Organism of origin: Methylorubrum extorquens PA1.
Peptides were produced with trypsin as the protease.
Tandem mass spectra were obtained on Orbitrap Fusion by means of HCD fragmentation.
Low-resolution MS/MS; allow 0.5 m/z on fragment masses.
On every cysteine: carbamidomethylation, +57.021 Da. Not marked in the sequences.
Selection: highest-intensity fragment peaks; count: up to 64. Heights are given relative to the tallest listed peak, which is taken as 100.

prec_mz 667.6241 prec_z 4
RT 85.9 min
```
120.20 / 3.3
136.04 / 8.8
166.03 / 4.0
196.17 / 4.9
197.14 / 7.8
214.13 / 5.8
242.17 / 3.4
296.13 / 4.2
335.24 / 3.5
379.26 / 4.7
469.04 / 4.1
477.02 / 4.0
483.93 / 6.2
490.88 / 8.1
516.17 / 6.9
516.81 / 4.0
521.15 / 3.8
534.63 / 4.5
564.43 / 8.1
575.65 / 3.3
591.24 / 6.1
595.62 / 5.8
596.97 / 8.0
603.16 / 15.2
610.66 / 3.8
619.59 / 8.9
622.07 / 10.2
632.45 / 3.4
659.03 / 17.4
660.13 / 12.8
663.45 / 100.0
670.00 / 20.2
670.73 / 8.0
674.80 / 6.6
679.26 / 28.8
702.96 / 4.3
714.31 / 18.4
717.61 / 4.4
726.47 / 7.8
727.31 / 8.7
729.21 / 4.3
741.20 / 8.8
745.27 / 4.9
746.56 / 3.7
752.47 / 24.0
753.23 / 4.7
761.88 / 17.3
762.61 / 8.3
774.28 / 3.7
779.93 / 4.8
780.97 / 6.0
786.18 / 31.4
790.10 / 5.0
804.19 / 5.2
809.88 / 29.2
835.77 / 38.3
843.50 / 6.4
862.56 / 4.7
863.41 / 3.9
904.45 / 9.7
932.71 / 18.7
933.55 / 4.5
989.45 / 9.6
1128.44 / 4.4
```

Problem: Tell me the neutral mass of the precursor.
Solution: In daltons, 2666.467, from (m/z − 1.00728) × 4.

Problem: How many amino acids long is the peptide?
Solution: 25 residues long.

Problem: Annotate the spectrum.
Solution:
619.59: y12++
670.00: y13++
726.47: y14++
761.88: y15++
835.77: y16++
904.45: y17++
603.16: y17+++
932.71: y18++
622.07: y18+++
989.45: y19++
714.31: y20+++
752.47: y21+++
786.18: y22+++
809.88: y23+++
242.17: b2
296.13: b3-NH3
843.50: b8-H2O
214.13: a2
663.45: parent-H2O++++
120.20: Imm-F
136.04: Imm-Y

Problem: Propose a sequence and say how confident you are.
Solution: QLATNYLGHFALTGLLRPALSPSAR
Posterior probability: 0.99
Could also be: nothing close